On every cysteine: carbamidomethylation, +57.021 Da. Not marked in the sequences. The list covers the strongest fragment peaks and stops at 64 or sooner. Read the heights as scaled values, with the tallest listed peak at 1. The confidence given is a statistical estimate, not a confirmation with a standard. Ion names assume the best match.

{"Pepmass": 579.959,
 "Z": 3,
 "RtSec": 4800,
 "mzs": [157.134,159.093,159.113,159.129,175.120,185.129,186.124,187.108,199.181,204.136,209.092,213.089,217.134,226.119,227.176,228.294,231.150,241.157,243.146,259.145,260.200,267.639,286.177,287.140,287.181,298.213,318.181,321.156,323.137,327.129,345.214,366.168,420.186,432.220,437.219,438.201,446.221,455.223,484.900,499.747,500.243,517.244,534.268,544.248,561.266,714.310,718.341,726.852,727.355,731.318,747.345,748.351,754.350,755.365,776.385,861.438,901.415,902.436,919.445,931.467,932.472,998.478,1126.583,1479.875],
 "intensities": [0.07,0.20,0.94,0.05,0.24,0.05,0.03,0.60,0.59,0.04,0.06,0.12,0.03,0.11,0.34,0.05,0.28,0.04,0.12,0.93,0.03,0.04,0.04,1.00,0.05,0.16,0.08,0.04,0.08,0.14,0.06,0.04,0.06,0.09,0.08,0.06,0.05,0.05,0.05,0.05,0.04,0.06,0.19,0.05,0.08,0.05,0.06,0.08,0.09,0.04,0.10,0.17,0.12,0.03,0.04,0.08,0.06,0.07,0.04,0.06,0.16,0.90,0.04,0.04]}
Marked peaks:
175.120,y1+
437.219,y3+
534.268,y4+
267.639,y4++
754.350,y6+
901.415,y7+
998.478,y8+
499.747,y8++
1126.583,y9+
726.852,y12++
484.900,y12+++
776.385,y13++
187.108,b2+
286.177,b3+
420.186,y3-NH3+
517.244,y4-NH3+
718.341,y12-NH3++
159.113,a2+
327.129,int(PDN)
455.223,int(PDNK)
727.355,y12++ isotope
Rank 1: SVVPDNKPFGYPFDR
Confidence in the match: 99%
Modified residues: none
Explained intensity: 40%
Source protein: Arylphorin (100862800, G9I6Y1)
Position in protein: 640-654
Protein's organism: Bombyx mori
Neutral mass: 1736.855 Da

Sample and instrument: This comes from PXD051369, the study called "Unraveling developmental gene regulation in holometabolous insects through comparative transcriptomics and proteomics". Material from Bombyx mori was analysed. Enzyme used for proteolysis: trypsin. The measurements used Orbitrap Exploris 480 as the mass spectrometer and HCD for fragmentation.